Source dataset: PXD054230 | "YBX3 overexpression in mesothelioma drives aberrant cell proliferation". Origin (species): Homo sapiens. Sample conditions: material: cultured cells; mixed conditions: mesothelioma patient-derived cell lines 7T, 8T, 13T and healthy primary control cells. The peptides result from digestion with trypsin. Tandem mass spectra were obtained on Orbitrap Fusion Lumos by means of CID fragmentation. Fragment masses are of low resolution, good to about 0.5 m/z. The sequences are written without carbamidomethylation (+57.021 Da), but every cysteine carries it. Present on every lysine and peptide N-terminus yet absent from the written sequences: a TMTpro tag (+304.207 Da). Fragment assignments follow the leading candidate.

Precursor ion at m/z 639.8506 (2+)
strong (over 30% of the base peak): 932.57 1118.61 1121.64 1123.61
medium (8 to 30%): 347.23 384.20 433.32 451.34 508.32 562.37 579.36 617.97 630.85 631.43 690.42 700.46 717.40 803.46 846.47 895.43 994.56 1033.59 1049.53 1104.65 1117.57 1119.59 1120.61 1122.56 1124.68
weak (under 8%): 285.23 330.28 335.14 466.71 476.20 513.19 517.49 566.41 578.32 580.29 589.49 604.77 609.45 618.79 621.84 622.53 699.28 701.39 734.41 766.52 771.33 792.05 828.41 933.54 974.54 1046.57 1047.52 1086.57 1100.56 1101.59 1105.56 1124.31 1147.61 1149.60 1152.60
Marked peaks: 347.23 -> y3 +TAR, 476.20 -> y4 +E, 589.49 -> y5 +L, 717.40 -> y6 +Q, 846.47 -> y7 +E, 433.32 -> b1 +Q, 562.37 -> b2 +E, 690.42 -> b3 +Q, 803.46 -> b4 +L, 932.57 -> b5 +E, 1033.59 -> b6 +T, 1104.65 -> b7 +A, 330.28 -> y3-NH3, 700.46 -> y6-NH3, 828.41 -> y7-H2O, 1086.57 -> b7-H2O, 630.85 -> precursor-H2O^2+, 933.54 -> b5 isotope, 1105.56 -> b7 isotope
Potential peptides:
  QEQLETAR (prob. 0.99)
Chemical formula: C47[13C]7H92N14[15N]2O19
Precursor error: -2.6 ppm
Matched intensity: 29%
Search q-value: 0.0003
Protein match: Glycerol-3-phosphate dehydrogenase, mitochondrial (GPD2, P43304)
Protein positions: 589-596
Organism: Homo sapiens
Measured neutral mass: 1277.687 Da
Order not shown by the fragments: none